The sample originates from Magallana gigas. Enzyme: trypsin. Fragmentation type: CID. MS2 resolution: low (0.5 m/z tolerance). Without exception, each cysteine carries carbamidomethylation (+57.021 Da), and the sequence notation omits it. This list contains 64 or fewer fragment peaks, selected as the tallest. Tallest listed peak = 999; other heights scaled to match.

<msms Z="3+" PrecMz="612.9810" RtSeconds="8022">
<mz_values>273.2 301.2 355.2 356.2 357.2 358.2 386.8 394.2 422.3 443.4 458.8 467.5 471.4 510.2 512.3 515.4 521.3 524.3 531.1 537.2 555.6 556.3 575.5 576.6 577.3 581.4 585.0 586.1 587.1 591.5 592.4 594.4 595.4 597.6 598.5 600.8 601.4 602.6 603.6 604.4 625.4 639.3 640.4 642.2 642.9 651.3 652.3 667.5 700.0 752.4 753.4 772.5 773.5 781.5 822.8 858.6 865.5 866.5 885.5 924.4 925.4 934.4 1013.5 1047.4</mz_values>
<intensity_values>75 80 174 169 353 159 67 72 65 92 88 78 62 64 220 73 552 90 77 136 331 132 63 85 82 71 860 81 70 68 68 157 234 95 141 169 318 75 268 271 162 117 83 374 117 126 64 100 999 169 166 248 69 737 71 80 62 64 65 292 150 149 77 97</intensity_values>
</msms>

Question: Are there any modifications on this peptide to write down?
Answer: No.

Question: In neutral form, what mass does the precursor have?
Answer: 1835.921 Da, found by subtracting 1.00728 from the m/z and multiplying the difference by 3.

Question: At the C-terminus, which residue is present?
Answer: Arginine (R)

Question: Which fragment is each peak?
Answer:
- 512.3: y4
- 625.4: y5
- 772.5: y6
- 386.8: y6²⁺
- 885.5: y7
- 443.4: y7²⁺
- 585.0: y10²⁺
- 642.2: y11²⁺
- 700.0: y12²⁺
- 781.5: y13²⁺
- 521.3: y13³⁺
- 537.2: b4-NH3
- 651.3: b5-H2O
- 524.3: b9-H2O²⁺
- 773.5: y6+i

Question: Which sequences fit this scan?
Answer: QFYDDPSVLFISLHR (confident, 99%)